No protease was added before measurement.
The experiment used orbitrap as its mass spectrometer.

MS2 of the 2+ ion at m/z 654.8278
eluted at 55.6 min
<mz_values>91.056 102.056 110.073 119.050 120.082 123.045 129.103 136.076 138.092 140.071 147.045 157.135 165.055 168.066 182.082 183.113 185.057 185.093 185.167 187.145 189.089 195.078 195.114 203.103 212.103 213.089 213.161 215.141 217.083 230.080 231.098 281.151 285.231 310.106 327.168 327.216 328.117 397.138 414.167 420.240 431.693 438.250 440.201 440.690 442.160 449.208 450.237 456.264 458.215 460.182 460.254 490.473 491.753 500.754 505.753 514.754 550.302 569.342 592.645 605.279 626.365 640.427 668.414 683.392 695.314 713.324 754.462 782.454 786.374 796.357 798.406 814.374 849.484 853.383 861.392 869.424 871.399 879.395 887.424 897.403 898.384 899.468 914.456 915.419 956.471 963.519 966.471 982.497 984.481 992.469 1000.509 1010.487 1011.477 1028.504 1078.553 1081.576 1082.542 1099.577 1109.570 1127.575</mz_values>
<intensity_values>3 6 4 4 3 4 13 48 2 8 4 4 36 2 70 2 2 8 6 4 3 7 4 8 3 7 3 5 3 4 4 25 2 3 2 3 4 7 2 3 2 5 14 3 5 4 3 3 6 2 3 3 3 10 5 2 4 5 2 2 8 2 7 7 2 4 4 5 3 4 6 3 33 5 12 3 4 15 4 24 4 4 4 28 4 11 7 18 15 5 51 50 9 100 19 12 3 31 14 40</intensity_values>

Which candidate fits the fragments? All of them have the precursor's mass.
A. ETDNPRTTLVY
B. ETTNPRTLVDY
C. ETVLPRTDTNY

A
Matched b and y ion counts: 13 for A, 4 for B and 4 for C.

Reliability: firm
Labelled peaks:
182.082 → y(1)
281.151 → y(2)
849.484 → y(7)
963.519 → y(8)
1078.553 → y(9)
231.098 → b(2)
713.324 → b(6)
814.374 → b(7)
915.419 → b(8)
458.215 → b(8)++
1028.504 → b(9)
514.754 → b(9)++
1127.575 → b(10)
213.089 → b(2)-H2O
328.117 → b(3)-H2O
442.160 → b(4)-H2O
695.314 → b(6)-H2O
796.357 → b(7)-H2O
897.403 → b(8)-H2O
898.384 → b(8)-NH3
449.208 → b(8)-H2O++
1010.487 → b(9)-H2O
1011.477 → b(9)-NH3
505.753 → b(9)-H2O++
1109.570 → b(10)-H2O
102.056 → a(1)
203.103 → a(2)
786.374 → a(7)
887.424 → a(8)
1000.509 → a(9)
1099.577 → a(10)
185.167 → int LV-CO
187.145 → int TL-CO
189.089 → int TD-CO
212.103 → int NP
213.161 → int LV
215.141 → int TL
217.083 → int TD
230.080 → int DN
569.342 → int PRTTL
668.414 → int PRTTLV
136.076 → immonium Y